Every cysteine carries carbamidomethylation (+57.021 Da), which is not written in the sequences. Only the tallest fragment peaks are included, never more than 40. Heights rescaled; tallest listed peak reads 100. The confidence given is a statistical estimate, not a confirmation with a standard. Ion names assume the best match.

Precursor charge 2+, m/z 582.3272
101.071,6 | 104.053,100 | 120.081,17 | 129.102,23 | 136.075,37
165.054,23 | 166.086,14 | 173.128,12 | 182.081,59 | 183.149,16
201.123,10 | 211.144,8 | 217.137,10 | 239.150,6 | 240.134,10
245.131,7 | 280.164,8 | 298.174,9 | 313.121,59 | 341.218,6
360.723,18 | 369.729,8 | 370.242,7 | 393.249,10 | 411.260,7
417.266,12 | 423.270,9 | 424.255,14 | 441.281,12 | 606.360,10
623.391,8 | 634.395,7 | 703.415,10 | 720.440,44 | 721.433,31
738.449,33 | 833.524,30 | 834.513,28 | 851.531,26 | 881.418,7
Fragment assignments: 182.081: y1; 313.121: y2; 370.242: b3; 441.281: b4; 738.449: b7; 369.729: b7++; 851.531: b8; 239.150: b2-H2O; 240.134: b2-NH3; 423.270: b4-H2O; 424.255: b4-NH3; 634.395: b6-NH3; 720.440: b7-H2O; 360.723: b7-H2O++; 833.524: b8-H2O; 834.513: b8-NH3; 417.266: b8-H2O++; 101.071: a1; 173.128: IS-CO internal; 183.149: PI-CO internal; 201.123: IS internal; 211.144: PI internal; 217.137: IM-CO internal; 245.131: IM internal; 280.164: PIS-H2O internal; 298.174: PIS internal; 411.260: PISI internal; 104.053: imm. M; 136.075: imm. Y
Leading candidate: QKLAPISIMY (confident)
Monoisotopic mass: 1162.6420 Da | Error: -1.9 ppm | Intensity explained: 79% | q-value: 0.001 | From protein: NADH-ubiquinone oxidoreductase chain 2 (MT-ND2, P03891) | Position in protein: 134-143 | Protein's organism: Homo sapiens | Neutral mass: 1162.640 Da

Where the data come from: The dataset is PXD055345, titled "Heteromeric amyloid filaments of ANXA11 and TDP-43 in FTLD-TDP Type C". The material is from Homo sapiens. Sample details: material: prefrontal cortex, sarkosyl-insoluble filament extract; clinical group: FTLD-TDP type C; extract: sarkosyl-insoluble, chymotrypsin digest; fraction: 2. Proteins were cut into peptides with chymotrypsin. Acquisition details: instrument Q Exactive Plus, fragmentation HCD.